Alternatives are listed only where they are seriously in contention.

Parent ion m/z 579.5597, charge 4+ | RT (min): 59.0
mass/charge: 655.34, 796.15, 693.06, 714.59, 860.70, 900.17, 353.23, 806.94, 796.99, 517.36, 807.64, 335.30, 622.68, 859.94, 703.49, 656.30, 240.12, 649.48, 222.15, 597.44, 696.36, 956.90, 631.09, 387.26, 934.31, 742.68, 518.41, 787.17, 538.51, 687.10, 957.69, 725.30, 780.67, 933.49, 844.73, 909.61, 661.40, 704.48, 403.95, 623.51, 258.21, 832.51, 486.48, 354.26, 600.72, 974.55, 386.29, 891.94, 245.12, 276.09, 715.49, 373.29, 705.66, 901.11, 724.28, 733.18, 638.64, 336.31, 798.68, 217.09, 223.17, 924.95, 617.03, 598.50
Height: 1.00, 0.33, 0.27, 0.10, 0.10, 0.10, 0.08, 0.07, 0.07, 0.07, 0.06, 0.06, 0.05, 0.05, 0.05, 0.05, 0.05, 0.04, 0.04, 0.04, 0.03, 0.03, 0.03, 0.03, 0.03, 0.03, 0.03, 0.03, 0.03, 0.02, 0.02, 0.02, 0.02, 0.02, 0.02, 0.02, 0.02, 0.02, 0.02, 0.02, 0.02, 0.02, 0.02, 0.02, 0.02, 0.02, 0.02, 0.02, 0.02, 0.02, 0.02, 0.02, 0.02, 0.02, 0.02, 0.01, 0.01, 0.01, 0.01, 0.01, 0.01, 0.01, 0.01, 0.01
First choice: (-17.03)-QKIPFKYNRPVEEWLQEK - confident
Modifications: cyclisation to pyroglutamate on the N-terminus
Monoisotopic mass: 2314.2110 Da
Precursor mass error: -0.6 ppm
Bonds covered: 9 of 17
Observed mass: 2314.210 Da
Order taken from the database: Q1-K2, N8-E12, L15-K18
Interpreted peaks:
ion	m/z
y15+++	655.34
y12++	796.15
y16+++	693.06
y11++	714.59
b14++	900.17
b3+	353.23
b13++	806.94
y4+	517.36
b3-H2O+	335.30
y13++	859.94
y5+	703.49
b2+	240.12
b2-H2O+	222.15
b5+	597.44
b12++	742.68
y4+ isotope	518.41
y14++	933.49
y5+ isotope	704.48
b3+ isotope	354.26
b5+ isotope	598.50

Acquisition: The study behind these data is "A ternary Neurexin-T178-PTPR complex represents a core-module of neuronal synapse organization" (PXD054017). Species in the dataset: Mus musculus and Rattus norvegicus. Digestion protease: trypsin. Low-resolution MS/MS; allow 0.5 m/z on fragment masses.